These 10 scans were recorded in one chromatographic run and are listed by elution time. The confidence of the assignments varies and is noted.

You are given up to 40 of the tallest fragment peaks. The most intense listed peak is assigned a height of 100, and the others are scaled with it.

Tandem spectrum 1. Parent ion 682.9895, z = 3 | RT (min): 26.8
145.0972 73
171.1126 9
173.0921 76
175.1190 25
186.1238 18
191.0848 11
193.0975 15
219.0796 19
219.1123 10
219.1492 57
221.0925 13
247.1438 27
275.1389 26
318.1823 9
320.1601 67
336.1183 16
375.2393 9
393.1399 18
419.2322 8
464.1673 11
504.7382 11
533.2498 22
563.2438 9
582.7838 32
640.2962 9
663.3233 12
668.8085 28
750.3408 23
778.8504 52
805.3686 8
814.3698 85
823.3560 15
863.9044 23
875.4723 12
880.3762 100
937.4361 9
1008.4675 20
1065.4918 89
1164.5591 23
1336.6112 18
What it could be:
1. TAFVAGYGDVGKGC(+57.02)C(+57.02)QSLR via the M+1 peak [very strong]
Elemental formula: C86H136N26O28S2
Matched intensity: 92%
Peak assignments:
145.0972 73 a2
171.1126 9 internal VA
173.0921 76 b2
175.1190 25 y1
186.1238 18 internal GK
191.0848 11 ?
193.0975 15 internal GY-CO
219.0796 19 ?
219.1123 10 internal AF
219.1492 57 internal FV-CO
221.0925 13 internal GY
247.1438 27 internal FV
275.1389 26 ?
318.1823 9 internal AFV
320.1601 67 b3
336.1183 16 internal YGD
375.2393 9 y3
393.1399 18 internal GYGD
419.2322 8 b4
464.1673 11 ?
504.7382 11 y8²⁺
533.2498 22 y9²⁺
563.2438 9 ?
582.7838 32 y10²⁺
640.2962 9 y11²⁺
663.3233 12 y5
668.8085 28 y12²⁺
750.3408 23 y13²⁺
778.8504 52 y14²⁺
805.3686 8 y15-H2O²⁺
814.3698 85 y15²⁺
823.3560 15 y6
863.9044 23 y16²⁺
875.4723 12 ?
880.3762 100 y7
937.4361 9 y17²⁺
1008.4675 20 y8
1065.4918 89 y9
1164.5591 23 y10
1336.6112 18 y12

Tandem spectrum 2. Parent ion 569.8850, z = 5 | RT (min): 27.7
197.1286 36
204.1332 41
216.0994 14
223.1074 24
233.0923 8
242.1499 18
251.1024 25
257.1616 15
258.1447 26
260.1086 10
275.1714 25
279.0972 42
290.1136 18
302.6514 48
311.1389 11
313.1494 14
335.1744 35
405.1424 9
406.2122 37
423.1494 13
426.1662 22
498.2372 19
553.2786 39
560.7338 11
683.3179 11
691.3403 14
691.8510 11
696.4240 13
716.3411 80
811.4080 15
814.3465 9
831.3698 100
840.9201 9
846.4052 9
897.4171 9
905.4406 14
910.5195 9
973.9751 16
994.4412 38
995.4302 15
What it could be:
1. AAVPSGASTGVHEAVELRDADKNAYMGK via the M+1 peak [strong]
Elemental formula: C120H194N36O42S
Matched intensity: 30%
Peak assignments:
197.1286 36 ?
204.1332 41 y2
216.0994 14 internal SGA
223.1074 24 ?
233.0923 8 ?
242.1499 18 b3
251.1024 25 ?
257.1616 15 ?
258.1447 26 internal TGV
260.1086 10 ?
275.1714 25 ?
279.0972 42 ?
290.1136 18 ?
302.6514 48 ?
311.1389 11 ?
313.1494 14 internal PSGA
335.1744 35 y3
405.1424 9 ?
406.2122 37 y7²⁺
423.1494 13 ?
426.1662 22 ?
498.2372 19 y4
553.2786 39 ?
560.7338 11 ?
683.3179 11 y6
691.3403 14 y12²⁺
691.8510 11 ?
696.4240 13 ?
716.3411 80 ?
811.4080 15 y7
814.3465 9 ?
831.3698 100 ?
840.9201 9 y15²⁺
846.4052 9 ?
897.4171 9 ?
905.4406 14 y16²⁺
910.5195 9 ?
973.9751 16 y17²⁺
994.4412 38 ?
995.4302 15 ?

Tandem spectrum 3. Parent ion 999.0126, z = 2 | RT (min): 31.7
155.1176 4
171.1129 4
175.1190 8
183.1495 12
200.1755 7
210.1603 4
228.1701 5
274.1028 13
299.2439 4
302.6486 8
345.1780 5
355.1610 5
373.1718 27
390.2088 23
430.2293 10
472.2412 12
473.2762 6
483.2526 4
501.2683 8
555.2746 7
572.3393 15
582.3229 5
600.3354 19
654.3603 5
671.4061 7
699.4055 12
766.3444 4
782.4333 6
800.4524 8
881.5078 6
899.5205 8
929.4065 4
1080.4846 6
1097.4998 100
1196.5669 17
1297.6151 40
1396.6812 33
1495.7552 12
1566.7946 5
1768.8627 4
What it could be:
1. KVSDAVVTVPAYFNDSQR via the M+1 peak [very strong]
Elemental formula: C88H138N24O29
Matched intensity: 86%
Peak assignments:
155.1176 4 ?
171.1129 4 internal AV
175.1190 8 y1
183.1495 12 ?
200.1755 7 a2
210.1603 4 b2-H2O
228.1701 5 b2
274.1028 13 internal SDA
299.2439 4 ?
302.6486 8 ?
345.1780 5 ?
355.1610 5 ?
373.1718 27 internal VSDA
390.2088 23 y3
430.2293 10 b4
472.2412 12 ?
473.2762 6 ?
483.2526 4 b5-H2O
501.2683 8 b5
555.2746 7 ?
572.3393 15 a6
582.3229 5 b6-H2O
600.3354 19 b6
654.3603 5 ?
671.4061 7 a7
699.4055 12 b7
766.3444 4 y6
782.4333 6 b8-H2O
800.4524 8 b8
881.5078 6 b9-H2O
899.5205 8 b9
929.4065 4 y7
1080.4846 6 y9-NH3
1097.4998 100 y9
1196.5669 17 y10
1297.6151 40 y11
1396.6812 33 y12
1495.7552 12 y13
1566.7946 5 y14
1768.8627 4 y16

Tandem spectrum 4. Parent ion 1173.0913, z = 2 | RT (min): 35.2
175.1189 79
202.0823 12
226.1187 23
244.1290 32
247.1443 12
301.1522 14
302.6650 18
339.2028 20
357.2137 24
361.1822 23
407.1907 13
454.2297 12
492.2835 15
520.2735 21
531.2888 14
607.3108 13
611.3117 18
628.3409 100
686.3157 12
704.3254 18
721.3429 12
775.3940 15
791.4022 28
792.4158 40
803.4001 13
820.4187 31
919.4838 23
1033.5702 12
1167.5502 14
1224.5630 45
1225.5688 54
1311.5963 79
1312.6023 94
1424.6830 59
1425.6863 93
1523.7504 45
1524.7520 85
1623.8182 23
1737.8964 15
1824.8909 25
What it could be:
1. KDLYSNVVLSGGSTMYPGIADR via the M+2 peak [very strong]
Elemental formula: C102H163N27O34S
Matched intensity: 86%
Peak assignments:
175.1189 79 y1
202.0823 12 internal SN
226.1187 23 b2-H2O
244.1290 32 b2
247.1443 12 ?
301.1522 14 internal SNV
302.6650 18 ?
339.2028 20 b3-H2O
357.2137 24 b3
361.1822 23 y3
407.1907 13 ?
454.2297 12 internal PGIAD
492.2835 15 a4
520.2735 21 b4
531.2888 14 y5
607.3108 13 b5
611.3117 18 y6-NH3
628.3409 100 y6
686.3157 12 ?
704.3254 18 b6-NH3
721.3429 12 b6
775.3940 15 ?
791.4022 28 y7
792.4158 40 ?
803.4001 13 b7-NH3
820.4187 31 b7
919.4838 23 b8
1033.5702 12 ?
1167.5502 14 y11
1224.5630 45 y12
1225.5688 54 y12 13C
1311.5963 79 y13
1312.6023 94 y13 13C
1424.6830 59 y14
1425.6863 93 y14 13C
1523.7504 45 y15
1524.7520 85 y15 13C
1623.8182 23 ?
1737.8964 15 ?
1824.8909 25 ?

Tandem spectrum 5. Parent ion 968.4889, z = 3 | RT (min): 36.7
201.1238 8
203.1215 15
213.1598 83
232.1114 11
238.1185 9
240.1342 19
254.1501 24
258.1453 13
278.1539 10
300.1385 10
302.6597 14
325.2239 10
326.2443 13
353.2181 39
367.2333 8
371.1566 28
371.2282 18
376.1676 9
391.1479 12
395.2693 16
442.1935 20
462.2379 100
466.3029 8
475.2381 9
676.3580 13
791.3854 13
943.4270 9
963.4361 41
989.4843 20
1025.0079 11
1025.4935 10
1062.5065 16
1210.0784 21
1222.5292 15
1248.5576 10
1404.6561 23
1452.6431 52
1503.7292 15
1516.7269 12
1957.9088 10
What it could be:
1. VIISAPSADAPMFVVGVNHEKYDPSMK via the M+1 peak [strong]
Elemental formula: C130H204N32O39S2
Matched intensity: 56%
Peak assignments:
201.1238 8 internal IS
203.1215 15 ?
213.1598 83 b2
232.1114 11 ?
238.1185 9 ?
240.1342 19 internal EK-H2O
254.1501 24 ?
258.1453 13 internal EK
278.1539 10 y2
300.1385 10 internal APM
302.6597 14 ?
325.2239 10 ?
326.2443 13 b3
353.2181 39 ?
367.2333 8 ?
371.1566 28 internal PSAD
371.2282 18 ?
376.1676 9 internal PMF
391.1479 12 ?
395.2693 16 b4-H2O
442.1935 20 internal PSADA
462.2379 100 y4
466.3029 8 b5-H2O
475.2381 9 internal PMFV
676.3580 13 ?
791.3854 13 ?
943.4270 9 ?
963.4361 41 ?
989.4843 20 y17²⁺
1025.0079 11 y18²⁺
1025.4935 10 ?
1062.5065 16 ?
1210.0784 21 y22²⁺
1222.5292 15 ?
1248.5576 10 y10
1404.6561 23 y12
1452.6431 52 ?
1503.7292 15 y13
1516.7269 12 ?
1957.9088 10 ?

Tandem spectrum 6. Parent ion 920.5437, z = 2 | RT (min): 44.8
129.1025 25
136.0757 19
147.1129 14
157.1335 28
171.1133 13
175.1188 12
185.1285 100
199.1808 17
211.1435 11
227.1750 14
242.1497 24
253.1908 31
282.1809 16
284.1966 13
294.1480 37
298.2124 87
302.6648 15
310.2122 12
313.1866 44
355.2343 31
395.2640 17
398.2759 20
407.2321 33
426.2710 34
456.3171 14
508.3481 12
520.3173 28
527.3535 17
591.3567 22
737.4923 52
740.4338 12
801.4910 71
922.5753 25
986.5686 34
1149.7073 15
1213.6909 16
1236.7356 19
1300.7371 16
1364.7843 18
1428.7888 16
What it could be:
1. IAILGASGGIGQPLALLM(+15.99)K via the M+1 peak [very strong]
Elemental formula: C83H147N21O23S
Matched intensity: 82%
Peak assignments:
129.1025 25 y1-H2O
136.0757 19 ?
147.1129 14 y1
157.1335 28 a2
171.1133 13 internal LG
175.1188 12 ?
185.1285 100 b2
199.1808 17 internal IL-CO
211.1435 11 internal PL
227.1750 14 internal IL
242.1497 24 internal LGA
253.1908 31 ?
282.1809 16 internal PLA
284.1966 13 internal ILG
294.1480 37 y2
298.2124 87 b3
302.6648 15 ?
310.2122 12 ?
313.1866 44 ?
355.2343 31 internal AILG
395.2640 17 internal PLAL
398.2759 20 ?
407.2321 33 y3
426.2710 34 ?
456.3171 14 y4-CH4SO
508.3481 12 internal PLALL
520.3173 28 y4
527.3535 17 y5-CH4SO
591.3567 22 y5
737.4923 52 y7-CH4SO
740.4338 12 b9
801.4910 71 y7
922.5753 25 y9-CH4SO
986.5686 34 y9
1149.7073 15 y12-CH4SO
1213.6909 16 y12
1236.7356 19 y13-CH4SO
1300.7371 16 y13
1364.7843 18 y15-CH4SO
1428.7888 16 y15

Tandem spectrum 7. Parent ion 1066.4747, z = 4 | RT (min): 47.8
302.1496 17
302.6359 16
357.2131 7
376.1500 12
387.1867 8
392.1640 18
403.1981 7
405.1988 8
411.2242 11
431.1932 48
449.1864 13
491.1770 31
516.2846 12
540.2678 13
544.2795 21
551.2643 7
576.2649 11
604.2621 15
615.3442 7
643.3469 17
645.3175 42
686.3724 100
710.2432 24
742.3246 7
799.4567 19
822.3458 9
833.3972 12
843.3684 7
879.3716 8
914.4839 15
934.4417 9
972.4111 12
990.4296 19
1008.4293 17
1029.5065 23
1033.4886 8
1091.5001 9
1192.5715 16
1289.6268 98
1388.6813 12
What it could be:
1. TLAAC(+57.02)SSSTEPSC(+57.02)YSDYGPFM(+15.99)PGFEIVPYDDIPALEEK via the M+3 peak [strong]
Elemental formula: C188H275N41O66S3
Matched intensity: 77%
Peak assignments:
302.1496 17 internal GPF
302.6359 16 ?
357.2131 7 b4
376.1500 12 internal PYD
387.1867 8 y3-H2O
392.1640 18 internal PFM(+15.99)
403.1981 7 ?
405.1988 8 y3
411.2242 11 internal PALE
431.1932 48 internal PGFE
449.1864 13 internal GPFM(+15.99)
491.1770 31 internal PYDD
516.2846 12 ?
540.2678 13 internal PALEE
544.2795 21 internal PGFEI
551.2643 7 ?
576.2649 11 ?
604.2621 15 internal PYDDI
615.3442 7 ?
643.3469 17 internal PGFEIV
645.3175 42 y11²⁺
686.3724 100 y6
710.2432 24 internal PSC(+57.02)YSD
742.3246 7 ?
799.4567 19 y7
822.3458 9 ?
833.3972 12 ?
843.3684 7 ?
879.3716 8 ?
914.4839 15 y8
934.4417 9 ?
972.4111 12 ?
990.4296 19 ?
1008.4293 17 b10
1029.5065 23 y9
1033.4886 8 ?
1091.5001 9 ?
1192.5715 16 y10
1289.6268 98 y11
1388.6813 12 ?

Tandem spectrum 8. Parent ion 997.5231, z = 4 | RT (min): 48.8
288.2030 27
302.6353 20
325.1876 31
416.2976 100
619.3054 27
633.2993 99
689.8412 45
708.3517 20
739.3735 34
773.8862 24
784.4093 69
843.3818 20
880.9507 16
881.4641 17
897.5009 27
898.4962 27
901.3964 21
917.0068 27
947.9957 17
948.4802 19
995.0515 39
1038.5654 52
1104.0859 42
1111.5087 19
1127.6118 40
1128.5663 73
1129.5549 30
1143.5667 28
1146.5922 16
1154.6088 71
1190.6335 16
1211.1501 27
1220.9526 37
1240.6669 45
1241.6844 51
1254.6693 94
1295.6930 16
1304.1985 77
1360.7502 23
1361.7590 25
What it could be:
1. LPNPNYSDLNHLVSLTMSGVTTSLRFPGQLNSDLRK via the M+2 peak [strong]
Elemental formula: C174H282N50O55S
Matched intensity: 59%
Peak assignments:
288.2030 27 ?
302.6353 20 ?
325.1876 31 b3
416.2976 100 y3
619.3054 27 ?
633.2993 99 b11²⁺
689.8412 45 b12²⁺
708.3517 20 ?
739.3735 34 b13²⁺
773.8862 24 b14-H2O²⁺
784.4093 69 ?
843.3818 20 ?
880.9507 16 b16-H2O²⁺
881.4641 17 ?
897.5009 27 ?
898.4962 27 ?
901.3964 21 b8
917.0068 27 y16²⁺
947.9957 17 ?
948.4802 19 ?
995.0515 39 y18²⁺
1038.5654 52 y19²⁺
1104.0859 42 y20²⁺
1111.5087 19 b10-NH3
1127.6118 40 y10
1128.5663 73 ?
1129.5549 30 ?
1143.5667 28 ?
1146.5922 16 ?
1154.6088 71 y21²⁺
1190.6335 16 ?
1211.1501 27 y22²⁺
1220.9526 37 ?
1240.6669 45 ?
1241.6844 51 ?
1254.6693 94 y23²⁺
1295.6930 16 y24-NH3²⁺
1304.1985 77 y24²⁺
1360.7502 23 y25²⁺
1361.7590 25 ?

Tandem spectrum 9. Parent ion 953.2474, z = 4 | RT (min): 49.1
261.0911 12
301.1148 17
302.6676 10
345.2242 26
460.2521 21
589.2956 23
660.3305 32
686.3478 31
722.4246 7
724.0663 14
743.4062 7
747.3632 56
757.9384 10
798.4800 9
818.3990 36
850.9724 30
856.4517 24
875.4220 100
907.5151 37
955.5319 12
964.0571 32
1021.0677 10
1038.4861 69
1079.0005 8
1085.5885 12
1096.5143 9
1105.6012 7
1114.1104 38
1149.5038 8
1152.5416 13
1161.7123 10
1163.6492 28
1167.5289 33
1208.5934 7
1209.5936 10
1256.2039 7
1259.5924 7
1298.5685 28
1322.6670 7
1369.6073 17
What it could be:
1. ATDKILGVHLLGPQAGELINEGVLAMEYGASAEDVAR via the M+2 peak [very strong]
Elemental formula: C166H271N45O55S
Matched intensity: 83%
Peak assignments:
261.0911 12 internal ME
301.1148 17 internal NEG
302.6676 10 ?
345.2242 26 y3
460.2521 21 y4
589.2956 23 y5
660.3305 32 y6
686.3478 31 ?
722.4246 7 b14²⁺
724.0663 14 b21³⁺
743.4062 7 ?
747.3632 56 y7
757.9384 10 b15²⁺
798.4800 9 b8
818.3990 36 y8
850.9724 30 b17²⁺
856.4517 24 ?
875.4220 100 y9
907.5151 37 b18²⁺
955.5319 12 b19-NH3²⁺
964.0571 32 b19²⁺
1021.0677 10 b20²⁺
1038.4861 69 y10
1079.0005 8 ?
1085.5885 12 b21²⁺
1096.5143 9 ?
1105.6012 7 b22-NH3²⁺
1114.1104 38 b22²⁺
1149.5038 8 ?
1152.5416 13 ?
1161.7123 10 b11
1163.6492 28 b23²⁺
1167.5289 33 y11
1208.5934 7 ?
1209.5936 10 ?
1256.2039 7 ?
1259.5924 7 ?
1298.5685 28 y12
1322.6670 7 ?
1369.6073 17 y13

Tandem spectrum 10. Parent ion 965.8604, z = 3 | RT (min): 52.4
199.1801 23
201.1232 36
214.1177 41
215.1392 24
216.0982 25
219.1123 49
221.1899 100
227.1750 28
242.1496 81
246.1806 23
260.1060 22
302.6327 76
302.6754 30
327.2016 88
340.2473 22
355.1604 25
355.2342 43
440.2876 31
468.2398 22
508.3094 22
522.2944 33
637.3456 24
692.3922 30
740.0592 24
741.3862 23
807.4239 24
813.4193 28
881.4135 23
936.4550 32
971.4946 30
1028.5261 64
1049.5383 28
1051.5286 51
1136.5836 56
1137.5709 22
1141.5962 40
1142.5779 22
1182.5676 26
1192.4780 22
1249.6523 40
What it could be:
1. IQLINNMLDKVDELIIGGGMAFTFLK via the M+2 peak [weak]
Peak assignments:
199.1801 23 ?
201.1232 36 ?
214.1177 41 ?
215.1392 24 ?
216.0982 25 ?
219.1123 49 ?
221.1899 100 ?
227.1750 28 ?
242.1496 81 b2
246.1806 23 ?
260.1060 22 ?
302.6327 76 ?
302.6754 30 ?
327.2016 88 ?
340.2473 22 ?
355.1604 25 ?
355.2342 43 b3
440.2876 31 ?
468.2398 22 ?
508.3094 22 y4
522.2944 33 ?
637.3456 24 ?
692.3922 30 ?
740.0592 24 ?
741.3862 23 ?
807.4239 24 ?
813.4193 28 ?
881.4135 23 ?
936.4550 32 ?
971.4946 30 y9
1028.5261 64 y10
1049.5383 28 ?
1051.5286 51 ?
1136.5836 56 ?
1137.5709 22 ?
1141.5962 40 y11
1142.5779 22 ?
1182.5676 26 ?
1192.4780 22 ?
1249.6523 40 ?

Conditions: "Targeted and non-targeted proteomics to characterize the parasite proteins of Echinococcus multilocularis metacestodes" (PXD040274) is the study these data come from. The sample under study is from Echinococcus multilocularis. Experimental condition: material: metacestode vesicle tissue; method: nanoLC C18, Q Exactive, data-dependent label-free. Protein cleavage by trypsin. Fragmentation technique: HCD.